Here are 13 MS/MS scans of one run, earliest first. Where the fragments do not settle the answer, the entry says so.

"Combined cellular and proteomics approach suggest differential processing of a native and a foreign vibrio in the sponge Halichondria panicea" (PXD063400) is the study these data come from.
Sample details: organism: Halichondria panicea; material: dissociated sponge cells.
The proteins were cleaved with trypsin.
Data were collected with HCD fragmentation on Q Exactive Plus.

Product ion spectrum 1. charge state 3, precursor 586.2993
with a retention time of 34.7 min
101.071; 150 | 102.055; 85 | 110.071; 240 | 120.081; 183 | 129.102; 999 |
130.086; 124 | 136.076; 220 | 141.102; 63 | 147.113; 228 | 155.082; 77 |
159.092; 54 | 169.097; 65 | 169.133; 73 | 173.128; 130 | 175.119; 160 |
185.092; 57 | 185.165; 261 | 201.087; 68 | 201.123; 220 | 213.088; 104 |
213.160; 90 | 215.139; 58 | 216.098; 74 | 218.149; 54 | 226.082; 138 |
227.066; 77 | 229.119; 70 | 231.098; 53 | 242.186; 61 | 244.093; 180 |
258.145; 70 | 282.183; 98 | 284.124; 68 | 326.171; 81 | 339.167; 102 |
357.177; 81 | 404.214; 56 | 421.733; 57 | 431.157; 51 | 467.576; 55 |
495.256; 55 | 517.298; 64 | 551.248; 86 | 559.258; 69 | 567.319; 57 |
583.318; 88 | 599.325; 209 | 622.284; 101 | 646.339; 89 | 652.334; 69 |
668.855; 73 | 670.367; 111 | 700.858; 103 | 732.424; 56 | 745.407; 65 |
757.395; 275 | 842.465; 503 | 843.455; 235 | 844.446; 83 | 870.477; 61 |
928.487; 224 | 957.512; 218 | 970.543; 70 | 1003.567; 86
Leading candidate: QDLPDAM[Oxidation]KPVEIQEK (confidence 99%)
Mods: oxidation on M7
Precursor mass error: +2.7 ppm
Precursor neutral mass: 1755.876 Da
Ions assigned: 101.07 [a1]; 102.06 [imm. E]; 129.10 [y1-H2O]; 130.09 [y1-NH3]; 147.11 [y1]; 216.10 [a2]; 226.08 [b2-H2O]; 227.07 [b2-NH3]; 244.09 [b2]; 258.15 [y2-H2O]; 284.12 [internal-PDA]; 326.17 [internal-DLP]; 339.17 [b3-H2O]; 357.18 [b3]; 404.21 [y3]; 421.73 [y7^2+]; 431.16 [internal-PDAM[Oxidation]]; 467.58 [y12^3+]; 517.30 [y4]; 551.25 [b5-H2O]; 622.28 [b6-H2O]; 646.34 [y5]; 652.33 [y11^2+]; 668.86 [y12-CH4SO^2+]; 700.86 [y12^2+]; 745.41 [y6]; 757.40 [y13^2+]; 842.47 [y7]

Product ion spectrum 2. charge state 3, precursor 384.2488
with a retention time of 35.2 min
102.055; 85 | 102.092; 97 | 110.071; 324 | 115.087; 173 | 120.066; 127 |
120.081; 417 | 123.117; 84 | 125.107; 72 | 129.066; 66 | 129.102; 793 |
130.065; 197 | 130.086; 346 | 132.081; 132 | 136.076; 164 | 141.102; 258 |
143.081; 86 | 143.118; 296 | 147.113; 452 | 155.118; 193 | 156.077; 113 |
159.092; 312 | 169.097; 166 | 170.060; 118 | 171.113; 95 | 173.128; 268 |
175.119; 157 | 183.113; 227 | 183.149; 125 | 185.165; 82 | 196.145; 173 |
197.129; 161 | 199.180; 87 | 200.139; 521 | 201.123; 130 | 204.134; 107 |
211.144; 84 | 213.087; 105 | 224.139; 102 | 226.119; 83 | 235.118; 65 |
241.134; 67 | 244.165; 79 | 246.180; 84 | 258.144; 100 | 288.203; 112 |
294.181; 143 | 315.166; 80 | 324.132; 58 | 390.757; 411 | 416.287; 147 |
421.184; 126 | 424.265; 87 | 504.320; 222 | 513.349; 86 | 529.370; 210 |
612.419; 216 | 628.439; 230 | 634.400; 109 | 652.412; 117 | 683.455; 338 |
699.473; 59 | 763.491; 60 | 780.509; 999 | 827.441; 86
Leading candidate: LSGLPAVRPIK (confidence 99%)
Mods: none
Precursor mass error: +1.0 ppm
Precursor neutral mass: 1149.725 Da
Ions assigned: 129.10 [y1-H2O]; 130.09 [y1-NH3]; 147.11 [y1]; 173.13 [a2]; 183.11 [b2-H2O]; 201.12 [b2]; 258.14 [b3]; 390.76 [y7^2+]; 424.27 [internal-PAVR]; 513.35 [y4]; 612.42 [y5]; 634.40 [internal-PAVRPI]; 683.46 [y6]; 780.51 [y7]

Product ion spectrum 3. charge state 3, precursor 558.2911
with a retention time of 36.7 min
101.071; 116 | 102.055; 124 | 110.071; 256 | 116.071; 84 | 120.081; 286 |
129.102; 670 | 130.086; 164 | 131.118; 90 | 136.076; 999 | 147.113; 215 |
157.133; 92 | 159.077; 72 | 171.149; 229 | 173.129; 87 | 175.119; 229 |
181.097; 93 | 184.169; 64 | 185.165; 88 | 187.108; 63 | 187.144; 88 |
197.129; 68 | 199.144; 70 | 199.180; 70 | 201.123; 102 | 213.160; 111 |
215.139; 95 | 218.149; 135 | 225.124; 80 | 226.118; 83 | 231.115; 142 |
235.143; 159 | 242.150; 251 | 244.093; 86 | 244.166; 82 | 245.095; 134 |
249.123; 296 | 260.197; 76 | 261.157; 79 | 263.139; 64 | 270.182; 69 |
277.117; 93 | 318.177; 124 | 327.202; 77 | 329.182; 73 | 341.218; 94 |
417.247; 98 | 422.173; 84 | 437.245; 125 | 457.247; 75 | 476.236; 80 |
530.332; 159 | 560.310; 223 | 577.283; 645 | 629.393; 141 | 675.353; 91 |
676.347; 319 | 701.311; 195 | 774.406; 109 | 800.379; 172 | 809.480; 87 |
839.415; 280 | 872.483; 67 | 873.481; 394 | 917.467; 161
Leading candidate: VKDQDDVPM[Oxidation]VLVGNK (confidence 98%)
Mods: oxidation on M9
Precursor mass error: +0.8 ppm
Precursor neutral mass: 1671.851 Da
Ions assigned: 101.07 [imm. Q]; 129.10 [y1-H2O]; 130.09 [y1-NH3]; 147.11 [y1]; 261.16 [y2]; 318.18 [y3]; 417.25 [y4]; 437.25 [y8^2+]; 530.33 [y5]; 629.39 [y6]; 701.31 [b6]; 800.38 [b7]; 873.48 [y8]

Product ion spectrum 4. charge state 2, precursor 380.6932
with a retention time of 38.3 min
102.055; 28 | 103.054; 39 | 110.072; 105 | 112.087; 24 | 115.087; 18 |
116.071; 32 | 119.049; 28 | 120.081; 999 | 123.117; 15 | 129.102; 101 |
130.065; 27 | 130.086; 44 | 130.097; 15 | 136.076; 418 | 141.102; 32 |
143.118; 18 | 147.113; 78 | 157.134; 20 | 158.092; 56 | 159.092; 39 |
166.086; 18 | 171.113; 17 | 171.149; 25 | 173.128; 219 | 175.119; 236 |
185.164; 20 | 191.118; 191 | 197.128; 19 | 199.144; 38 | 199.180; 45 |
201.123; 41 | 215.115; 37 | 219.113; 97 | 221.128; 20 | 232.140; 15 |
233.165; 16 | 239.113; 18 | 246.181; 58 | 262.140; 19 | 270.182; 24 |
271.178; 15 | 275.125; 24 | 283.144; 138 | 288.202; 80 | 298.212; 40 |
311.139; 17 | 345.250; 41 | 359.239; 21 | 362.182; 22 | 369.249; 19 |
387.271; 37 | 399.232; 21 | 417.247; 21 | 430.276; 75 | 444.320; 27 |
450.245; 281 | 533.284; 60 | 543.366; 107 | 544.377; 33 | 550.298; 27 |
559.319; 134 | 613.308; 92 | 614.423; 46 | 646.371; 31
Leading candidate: unidentified
Precursor neutral mass: 759.372 Da

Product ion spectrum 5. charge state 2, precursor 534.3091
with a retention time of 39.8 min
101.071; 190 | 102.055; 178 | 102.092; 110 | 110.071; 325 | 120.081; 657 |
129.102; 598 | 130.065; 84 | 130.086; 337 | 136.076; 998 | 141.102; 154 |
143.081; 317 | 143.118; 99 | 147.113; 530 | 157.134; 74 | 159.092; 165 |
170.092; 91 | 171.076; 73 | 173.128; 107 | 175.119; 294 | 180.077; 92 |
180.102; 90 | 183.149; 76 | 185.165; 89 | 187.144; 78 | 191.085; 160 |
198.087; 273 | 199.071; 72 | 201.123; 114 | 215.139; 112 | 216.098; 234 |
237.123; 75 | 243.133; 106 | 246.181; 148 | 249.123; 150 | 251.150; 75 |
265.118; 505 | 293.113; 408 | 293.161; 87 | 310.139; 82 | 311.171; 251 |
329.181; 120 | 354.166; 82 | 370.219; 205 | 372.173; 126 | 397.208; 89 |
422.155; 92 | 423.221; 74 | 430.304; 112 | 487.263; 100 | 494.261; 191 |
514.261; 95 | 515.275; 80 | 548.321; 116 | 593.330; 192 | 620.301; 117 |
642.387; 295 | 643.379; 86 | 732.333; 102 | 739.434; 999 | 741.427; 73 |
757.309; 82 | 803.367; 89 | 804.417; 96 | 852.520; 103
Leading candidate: QSLPPDLAVK (confidence 95%)
Mods: none
Precursor mass error: +1.3 ppm
Precursor neutral mass: 1066.604 Da
Ions assigned: 101.07 [a1]; 129.10 [y1-H2O]; 130.09 [y1-NH3]; 147.11 [y1]; 198.09 [b2-H2O]; 199.07 [b2-NH3]; 216.10 [b2]; 246.18 [y2]; 310.14 [internal-PPD]; 311.17 [b3-H2O]; 329.18 [b3]; 370.22 [y7^2+]; 397.21 [internal-PDLA]; 423.22 [internal-LPPD]; 430.30 [y4]; 494.26 [internal-PPDLA]; 593.33 [internal-PPDLAV]; 620.30 [b6-H2O]; 642.39 [y6]; 739.43 [y7]; 804.42 [b8-H2O]; 852.52 [y8]

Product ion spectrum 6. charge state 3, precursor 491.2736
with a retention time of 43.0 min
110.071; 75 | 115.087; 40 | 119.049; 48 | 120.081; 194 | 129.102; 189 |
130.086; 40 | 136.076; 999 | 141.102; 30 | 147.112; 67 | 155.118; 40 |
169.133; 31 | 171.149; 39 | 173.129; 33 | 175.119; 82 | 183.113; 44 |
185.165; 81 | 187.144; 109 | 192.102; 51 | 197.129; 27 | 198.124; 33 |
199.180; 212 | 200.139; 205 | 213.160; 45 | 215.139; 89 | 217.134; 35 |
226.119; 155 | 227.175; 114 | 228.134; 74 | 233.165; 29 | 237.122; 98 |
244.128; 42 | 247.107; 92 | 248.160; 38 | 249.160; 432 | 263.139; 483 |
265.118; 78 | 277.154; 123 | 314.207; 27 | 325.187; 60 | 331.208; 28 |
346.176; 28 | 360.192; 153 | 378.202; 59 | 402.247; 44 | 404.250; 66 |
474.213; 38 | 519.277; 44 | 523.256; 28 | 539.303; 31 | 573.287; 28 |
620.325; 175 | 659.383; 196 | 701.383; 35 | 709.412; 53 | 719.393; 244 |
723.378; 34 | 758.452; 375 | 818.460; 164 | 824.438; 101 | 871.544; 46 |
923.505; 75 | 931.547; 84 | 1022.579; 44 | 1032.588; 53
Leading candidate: YLYTLVVTDKEK (confidence 99%)
Mods: none
Precursor mass error: +1.3 ppm
Precursor neutral mass: 1470.799 Da
Ions assigned: 129.10 [y1-H2O]; 130.09 [y1-NH3]; 136.08 [imm. Y]; 147.11 [y1]; 249.16 [a2]; 277.15 [b2]; 314.21 [internal-TLV]; 360.19 [internal-LYT-H2O]; 378.20 [internal-LYT]; 404.25 [y3]; 519.28 [y4]; 523.26 [b4-H2O]; 620.33 [y5]; 701.38 [y6-H2O]; 719.39 [y6]; 818.46 [y7]; 931.55 [y8]; 1032.59 [y9]

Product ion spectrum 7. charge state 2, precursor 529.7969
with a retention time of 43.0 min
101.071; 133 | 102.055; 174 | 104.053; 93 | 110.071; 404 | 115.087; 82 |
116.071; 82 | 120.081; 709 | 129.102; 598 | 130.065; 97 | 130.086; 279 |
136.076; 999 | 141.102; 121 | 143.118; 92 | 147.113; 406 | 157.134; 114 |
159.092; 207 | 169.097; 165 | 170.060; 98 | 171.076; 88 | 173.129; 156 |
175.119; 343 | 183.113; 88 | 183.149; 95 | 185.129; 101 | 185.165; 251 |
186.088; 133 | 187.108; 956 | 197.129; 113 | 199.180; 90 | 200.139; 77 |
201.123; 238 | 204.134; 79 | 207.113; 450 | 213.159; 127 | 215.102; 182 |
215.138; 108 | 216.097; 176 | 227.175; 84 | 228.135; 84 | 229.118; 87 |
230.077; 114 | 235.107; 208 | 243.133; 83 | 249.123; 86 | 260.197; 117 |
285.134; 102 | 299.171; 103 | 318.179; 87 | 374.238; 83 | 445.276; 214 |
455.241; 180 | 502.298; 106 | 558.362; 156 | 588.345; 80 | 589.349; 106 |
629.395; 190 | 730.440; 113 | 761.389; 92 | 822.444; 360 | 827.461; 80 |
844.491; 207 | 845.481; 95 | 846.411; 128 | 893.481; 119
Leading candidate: unknown
Precursor neutral mass: 1057.579 Da

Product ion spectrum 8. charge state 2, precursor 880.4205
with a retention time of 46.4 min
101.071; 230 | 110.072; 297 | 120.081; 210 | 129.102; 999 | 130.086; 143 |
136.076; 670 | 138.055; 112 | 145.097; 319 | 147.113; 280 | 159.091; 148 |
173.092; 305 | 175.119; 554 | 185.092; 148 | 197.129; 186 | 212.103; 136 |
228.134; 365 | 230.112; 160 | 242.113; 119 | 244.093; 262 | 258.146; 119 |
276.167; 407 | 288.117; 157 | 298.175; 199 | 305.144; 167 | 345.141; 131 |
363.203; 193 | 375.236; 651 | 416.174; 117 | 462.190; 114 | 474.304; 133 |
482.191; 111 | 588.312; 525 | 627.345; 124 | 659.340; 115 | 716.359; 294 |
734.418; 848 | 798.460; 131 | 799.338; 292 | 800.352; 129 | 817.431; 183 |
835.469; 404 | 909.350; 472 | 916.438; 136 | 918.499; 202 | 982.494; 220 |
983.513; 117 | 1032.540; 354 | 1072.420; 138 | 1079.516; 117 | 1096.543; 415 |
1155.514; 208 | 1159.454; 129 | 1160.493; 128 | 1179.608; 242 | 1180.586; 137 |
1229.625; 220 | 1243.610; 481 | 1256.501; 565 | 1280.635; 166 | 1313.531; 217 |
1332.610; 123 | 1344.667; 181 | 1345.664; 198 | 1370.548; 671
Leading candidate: TADQTFNM[Oxidation]TPYVVTR (confidence 99%)
Mods: oxidation on M8
Precursor mass error: +1.0 ppm
Precursor neutral mass: 1758.826 Da
Ions assigned: 101.07 [imm. Q]; 120.08 [imm. F]; 136.08 [imm. Y]; 145.10 [a2]; 173.09 [b2]; 175.12 [y1]; 276.17 [y2]; 288.12 [b3]; 345.14 [internal-DQT]; 375.24 [y3]; 416.17 [b4]; 474.30 [y4]; 734.42 [y6]; 835.47 [y7]; 918.50 [y8-CH4SO]; 982.49 [y8]; 1079.52 [y9-NH3]; 1096.54 [y9]; 1243.61 [y10]; 1344.67 [y11]; 1345.66 [y11 isotope]

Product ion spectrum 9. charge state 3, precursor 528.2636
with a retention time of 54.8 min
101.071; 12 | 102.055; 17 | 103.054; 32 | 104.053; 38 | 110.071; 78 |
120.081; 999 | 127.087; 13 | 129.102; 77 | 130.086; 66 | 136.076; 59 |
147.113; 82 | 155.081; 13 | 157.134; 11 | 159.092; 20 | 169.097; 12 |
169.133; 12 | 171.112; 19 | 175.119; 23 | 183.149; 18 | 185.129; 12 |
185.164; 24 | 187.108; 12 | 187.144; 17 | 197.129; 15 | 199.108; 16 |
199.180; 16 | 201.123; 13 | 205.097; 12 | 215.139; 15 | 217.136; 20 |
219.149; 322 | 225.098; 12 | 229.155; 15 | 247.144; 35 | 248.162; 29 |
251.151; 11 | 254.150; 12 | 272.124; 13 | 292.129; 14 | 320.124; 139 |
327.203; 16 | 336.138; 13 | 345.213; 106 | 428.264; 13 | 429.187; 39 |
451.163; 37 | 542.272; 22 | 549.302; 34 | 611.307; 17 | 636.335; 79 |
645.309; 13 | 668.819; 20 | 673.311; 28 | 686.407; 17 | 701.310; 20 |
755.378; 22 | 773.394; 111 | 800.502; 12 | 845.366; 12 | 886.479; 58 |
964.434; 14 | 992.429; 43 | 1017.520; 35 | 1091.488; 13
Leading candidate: FVDGFMIHSGFPTK (confidence 99%)
Mods: none
Precursor mass error: +2.5 ppm
Precursor neutral mass: 1581.769 Da
Ions assigned: 104.05 [imm. M]; 110.07 [imm. H]; 120.08 [imm. F]; 129.10 [y1-H2O]; 130.09 [y1-NH3]; 147.11 [y1]; 171.11 [internal-PT-CO]; 199.11 [internal-PT]; 205.10 [internal-GF]; 219.15 [a2]; 225.10 [internal-HS]; 247.14 [b2]; 248.16 [y2]; 251.15 [internal-IH]; 272.12 [internal-VDG]; 292.13 [internal-SGF]; 320.12 [internal-DGF]; 327.20 [y3-H2O]; 336.14 [internal-GFM]; 345.21 [y3]; 429.19 [internal-HSGF]; 451.16 [internal-DGFM]; 549.30 [y5]; 611.31 [y11^2+]; 636.34 [y6]; 668.82 [y12^2+]; 755.38 [y7-H2O]; 773.39 [y7]; 886.48 [y8]; 1017.52 [y9]; 1091.49 [b10]

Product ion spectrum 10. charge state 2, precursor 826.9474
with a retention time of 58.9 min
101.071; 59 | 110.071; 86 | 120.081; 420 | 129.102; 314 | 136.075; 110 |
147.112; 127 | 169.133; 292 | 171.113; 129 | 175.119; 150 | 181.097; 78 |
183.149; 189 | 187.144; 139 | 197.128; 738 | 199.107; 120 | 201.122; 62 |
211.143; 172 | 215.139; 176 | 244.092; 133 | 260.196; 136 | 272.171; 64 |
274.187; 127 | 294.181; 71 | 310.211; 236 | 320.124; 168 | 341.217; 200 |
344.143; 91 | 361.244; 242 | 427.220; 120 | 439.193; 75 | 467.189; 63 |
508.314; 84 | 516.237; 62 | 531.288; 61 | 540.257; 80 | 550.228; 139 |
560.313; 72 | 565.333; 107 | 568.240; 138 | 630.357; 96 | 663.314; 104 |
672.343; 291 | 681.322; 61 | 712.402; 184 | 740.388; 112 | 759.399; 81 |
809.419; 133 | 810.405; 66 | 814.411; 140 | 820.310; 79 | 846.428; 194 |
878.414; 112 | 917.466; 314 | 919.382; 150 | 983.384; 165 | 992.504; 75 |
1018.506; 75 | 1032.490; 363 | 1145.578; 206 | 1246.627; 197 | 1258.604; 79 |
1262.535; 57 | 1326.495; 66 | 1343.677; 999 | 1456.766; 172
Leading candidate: not identified
Precursor neutral mass: 1651.880 Da

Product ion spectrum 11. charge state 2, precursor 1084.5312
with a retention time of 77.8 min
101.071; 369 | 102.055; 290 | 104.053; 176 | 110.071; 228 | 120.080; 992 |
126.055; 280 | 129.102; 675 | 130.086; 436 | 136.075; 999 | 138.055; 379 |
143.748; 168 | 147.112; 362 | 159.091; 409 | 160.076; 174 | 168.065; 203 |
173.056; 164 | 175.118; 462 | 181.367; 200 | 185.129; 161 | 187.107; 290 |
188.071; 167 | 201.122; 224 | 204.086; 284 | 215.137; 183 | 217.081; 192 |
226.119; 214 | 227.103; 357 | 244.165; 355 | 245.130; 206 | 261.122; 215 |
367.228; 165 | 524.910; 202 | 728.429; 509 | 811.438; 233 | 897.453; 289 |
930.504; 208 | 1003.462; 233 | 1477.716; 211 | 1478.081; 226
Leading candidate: none found
Precursor neutral mass: 2167.048 Da

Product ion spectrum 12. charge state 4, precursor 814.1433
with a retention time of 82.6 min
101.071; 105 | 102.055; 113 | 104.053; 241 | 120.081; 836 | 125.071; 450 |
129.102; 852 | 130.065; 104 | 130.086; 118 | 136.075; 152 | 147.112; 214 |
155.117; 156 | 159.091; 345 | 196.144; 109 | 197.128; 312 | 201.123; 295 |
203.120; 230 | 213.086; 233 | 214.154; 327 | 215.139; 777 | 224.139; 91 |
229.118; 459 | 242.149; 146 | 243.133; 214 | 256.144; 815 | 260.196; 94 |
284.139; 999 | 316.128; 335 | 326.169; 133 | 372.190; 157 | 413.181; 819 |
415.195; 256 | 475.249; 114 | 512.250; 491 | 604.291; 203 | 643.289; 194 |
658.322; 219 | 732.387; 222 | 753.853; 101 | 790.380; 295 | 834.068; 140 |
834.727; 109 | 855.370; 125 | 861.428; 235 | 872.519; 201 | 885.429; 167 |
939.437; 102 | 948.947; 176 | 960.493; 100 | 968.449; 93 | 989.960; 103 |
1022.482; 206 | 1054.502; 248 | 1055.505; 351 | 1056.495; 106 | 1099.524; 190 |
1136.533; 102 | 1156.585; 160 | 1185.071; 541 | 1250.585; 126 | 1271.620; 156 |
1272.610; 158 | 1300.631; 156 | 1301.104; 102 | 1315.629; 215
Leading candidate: ELPWEVMPDLFFYRDPEEVEKEEQAK (confidence 99%)
Mods: none
Precursor mass error: +3.6 ppm
Precursor neutral mass: 3252.544 Da
Ions assigned: 101.07 [imm. Q]; 102.06 [a1]; 104.05 [imm. M]; 120.08 [imm. F]; 129.10 [y1-H2O]; 130.09 [y1-NH3]; 136.08 [imm. Y]; 147.11 [y1]; 159.09 [imm. W]; 201.12 [y2-NH3]; 215.14 [a2]; 243.13 [b2]; 326.17 [internal-PDL]; 413.18 [internal-PWE]; 415.20 [internal-WEV]; 475.25 [y4]; 512.25 [internal-PWEV]; 604.29 [y5]; 643.29 [internal-PWEVM]; 658.32 [y11^2+]; 732.39 [y6]; 790.38 [y19^3+]; 834.07 [y20^3+]; 861.43 [y7]; 948.95 [y15^2+]; 960.49 [y8]; 1022.48 [y16^2+]; 1136.53 [y18^2+]; 1185.07 [y19^2+]; 1250.59 [y20^2+]; 1315.63 [y11]

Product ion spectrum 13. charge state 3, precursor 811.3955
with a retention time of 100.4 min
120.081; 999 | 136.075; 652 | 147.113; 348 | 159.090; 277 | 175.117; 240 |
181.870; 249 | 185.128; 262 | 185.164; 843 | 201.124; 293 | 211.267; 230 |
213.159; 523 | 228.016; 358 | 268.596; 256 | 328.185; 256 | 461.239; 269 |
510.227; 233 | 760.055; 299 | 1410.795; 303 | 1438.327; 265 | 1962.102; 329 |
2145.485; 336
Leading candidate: no peptide assigned
Precursor neutral mass: 2431.165 Da